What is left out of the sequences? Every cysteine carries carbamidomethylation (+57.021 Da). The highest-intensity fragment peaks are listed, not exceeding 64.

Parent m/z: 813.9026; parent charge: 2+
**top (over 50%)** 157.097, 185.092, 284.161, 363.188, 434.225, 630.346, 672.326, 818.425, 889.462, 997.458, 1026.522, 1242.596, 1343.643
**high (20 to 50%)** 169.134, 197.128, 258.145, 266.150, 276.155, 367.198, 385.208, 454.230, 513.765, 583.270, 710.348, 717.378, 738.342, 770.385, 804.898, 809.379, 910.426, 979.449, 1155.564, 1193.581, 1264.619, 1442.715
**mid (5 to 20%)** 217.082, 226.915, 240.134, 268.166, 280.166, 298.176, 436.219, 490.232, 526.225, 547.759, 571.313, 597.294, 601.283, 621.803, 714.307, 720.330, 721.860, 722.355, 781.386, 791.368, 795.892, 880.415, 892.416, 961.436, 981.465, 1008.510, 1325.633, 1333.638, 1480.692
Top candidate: SPVTSEHATSPVASEK
Conf.: 99%
Not ruled out: none
PTMs: none | Formula: C68H111N19O27 | Calculated monoisotopic mass: 1625.7897 Da | Matched intensity: 93% | Bonds covered: 15 of 15 | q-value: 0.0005 | From protein: Neurofilament protein (NF220, Q25388) | Location: 1116-1131 | Neutral mass: 1625.791 Da | Order not shown by the fragments: none
Matched peaks: [(157.097, "a2"), (169.134, "int. PV-CO"), (185.092, "b2"), (197.128, "int. PV"), (217.082, "int. SE"), (258.145, "y2-H2O"), (266.150, "b3-H2O"), (268.166, "int. PVA"), (276.155, "y2"), (280.166, "int. PVT-H2O"), (284.161, "b3"), (298.176, "int. PVT"), (363.188, "y3"), (367.198, "b4-H2O"), (385.208, "b4"), (434.225, "y4"), (454.230, "b5-H2O"), (490.232, "b10-H2O 2+"), (513.765, "y10 2+"), (547.759, "b11 2+"), (583.270, "b6-H2O"), (597.294, "b12 2+"), (601.283, "b6"), (621.803, "y12 2+"), (630.346, "y6"), (672.326, "y13 2+"), (710.348, "a7"), (717.378, "y7"), (720.330, "b7-H2O"), (721.860, "y14 2+"), (722.355, "y14 2+ 13C"), (738.342, "b7"), (770.385, "y15 2+"), (781.386, "a8"), (791.368, "b8-H2O"), (804.898, "precursor-H2O 2+"), (809.379, "b8"), (818.425, "y8"), (889.462, "y9"), (892.416, "b9-H2O"), (910.426, "b9"), (979.449, "b10-H2O"), (997.458, "b10"), (1008.510, "y10-H2O"), (1026.522, "y10"), (1155.564, "y11"), (1193.581, "b12"), (1242.596, "y12"), (1264.619, "b13"), (1325.633, "y13-H2O"), (1333.638, "b14-H2O"), (1343.643, "y13"), (1442.715, "y14"), (1480.692, "b15")]

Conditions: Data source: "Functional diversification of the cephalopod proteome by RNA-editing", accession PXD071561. Species sampled: Doryteuthis pealeii. The study examines how extensive ADAR-mediated RNA editing in the squid Doryteuthis pealeii diversifies its proteome. Recoded peptides were measured by quantitative proteomics, together with acetylation, ADP-ribosylation and ubiquitin enrichments and matching abundance runs, to assess effects on protein stability, localization, modifications and activity. Proteins were cut into peptides with trypsin. Mass spectrometer: Orbitrap Exploris 480. Fragmentation method: HCD.